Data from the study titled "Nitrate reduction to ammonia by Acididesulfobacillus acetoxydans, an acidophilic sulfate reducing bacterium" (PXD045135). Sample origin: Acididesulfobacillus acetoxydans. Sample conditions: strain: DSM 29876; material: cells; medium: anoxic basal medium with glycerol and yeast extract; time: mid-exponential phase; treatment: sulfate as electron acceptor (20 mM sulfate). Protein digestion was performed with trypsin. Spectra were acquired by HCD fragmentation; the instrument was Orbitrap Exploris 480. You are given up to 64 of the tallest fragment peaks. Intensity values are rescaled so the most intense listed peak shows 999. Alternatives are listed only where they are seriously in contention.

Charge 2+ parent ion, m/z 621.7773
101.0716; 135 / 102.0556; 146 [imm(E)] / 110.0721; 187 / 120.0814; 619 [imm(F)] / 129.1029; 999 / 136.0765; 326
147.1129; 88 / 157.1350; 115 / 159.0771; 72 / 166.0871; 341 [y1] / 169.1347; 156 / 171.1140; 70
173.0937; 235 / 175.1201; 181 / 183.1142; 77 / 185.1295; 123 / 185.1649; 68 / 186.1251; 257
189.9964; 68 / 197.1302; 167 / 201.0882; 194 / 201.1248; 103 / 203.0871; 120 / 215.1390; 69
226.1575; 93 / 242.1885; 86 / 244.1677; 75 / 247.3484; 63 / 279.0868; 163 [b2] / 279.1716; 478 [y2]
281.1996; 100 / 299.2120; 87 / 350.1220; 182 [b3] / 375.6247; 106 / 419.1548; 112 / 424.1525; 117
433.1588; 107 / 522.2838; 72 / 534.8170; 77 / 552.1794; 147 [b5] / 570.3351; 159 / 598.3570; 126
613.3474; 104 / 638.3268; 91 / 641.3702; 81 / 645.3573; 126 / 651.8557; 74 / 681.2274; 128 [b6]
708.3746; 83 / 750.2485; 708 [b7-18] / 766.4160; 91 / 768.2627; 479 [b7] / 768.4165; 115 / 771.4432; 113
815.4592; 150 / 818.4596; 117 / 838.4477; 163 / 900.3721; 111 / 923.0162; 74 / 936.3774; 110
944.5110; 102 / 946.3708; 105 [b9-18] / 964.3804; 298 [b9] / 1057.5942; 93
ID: M[Oxidation]MASDESPVLF
Assignment confidence: fair
Competing matches: MM[Oxidation]ASDESPVLF [speculative]
Protein's organism: Acididesulfobacillus acetoxydans; Measured neutral mass: 1241.540 Da